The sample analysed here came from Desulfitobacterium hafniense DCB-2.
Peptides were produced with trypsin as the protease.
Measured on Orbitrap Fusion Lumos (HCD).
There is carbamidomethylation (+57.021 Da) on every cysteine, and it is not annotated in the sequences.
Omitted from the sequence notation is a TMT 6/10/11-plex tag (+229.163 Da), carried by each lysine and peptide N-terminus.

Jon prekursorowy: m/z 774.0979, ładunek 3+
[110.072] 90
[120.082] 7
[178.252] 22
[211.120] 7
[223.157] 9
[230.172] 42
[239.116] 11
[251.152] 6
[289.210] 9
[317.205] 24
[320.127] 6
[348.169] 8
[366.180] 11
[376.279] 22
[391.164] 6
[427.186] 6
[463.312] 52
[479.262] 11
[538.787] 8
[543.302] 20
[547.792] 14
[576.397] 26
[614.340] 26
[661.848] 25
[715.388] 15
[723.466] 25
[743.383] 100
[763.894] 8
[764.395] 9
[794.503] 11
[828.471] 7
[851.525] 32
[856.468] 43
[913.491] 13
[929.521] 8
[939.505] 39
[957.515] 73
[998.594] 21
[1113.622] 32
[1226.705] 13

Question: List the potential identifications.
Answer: SPEAEITHLDFGAFISK - secure, 99%

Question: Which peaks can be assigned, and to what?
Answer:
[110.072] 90 imm(H)
[120.082] 7 imm(F)
[178.252] 22 ?
[211.120] 7 internal-TH-CO
[223.157] 9 y2-H2O²⁺
[230.172] 42 cleaved tag
[239.116] 11 internal-TH
[251.152] 6 internal-HL
[289.210] 9 a1
[317.205] 24 b1
[320.127] 6 internal-DFG
[348.169] 8 ?
[366.180] 11 internal-HLD
[376.279] 22 y1
[391.164] 6 internal-DFGA
[427.186] 6 internal-PEAE
[463.312] 52 y2
[479.262] 11 ?
[538.787] 8 b8-H2O²⁺
[543.302] 20 b3
[547.792] 14 b8²⁺
[576.397] 26 y3
[614.340] 26 b4
[661.848] 25 b10²⁺
[715.388] 15 a5
[723.466] 25 y4
[743.383] 100 b5
[763.894] 8 b12²⁺
[764.395] 9 b12²⁺+i
[794.503] 11 y5
[828.471] 7 a6
[851.525] 32 y6
[856.468] 43 b6
[913.491] 13 ?
[929.521] 8 a7
[939.505] 39 b7-H2O
[957.515] 73 b7
[998.594] 21 y7
[1113.622] 32 y8
[1226.705] 13 y9

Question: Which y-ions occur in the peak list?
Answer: y1, y2, y3, y4, y5, y6, y7, y8 and y9.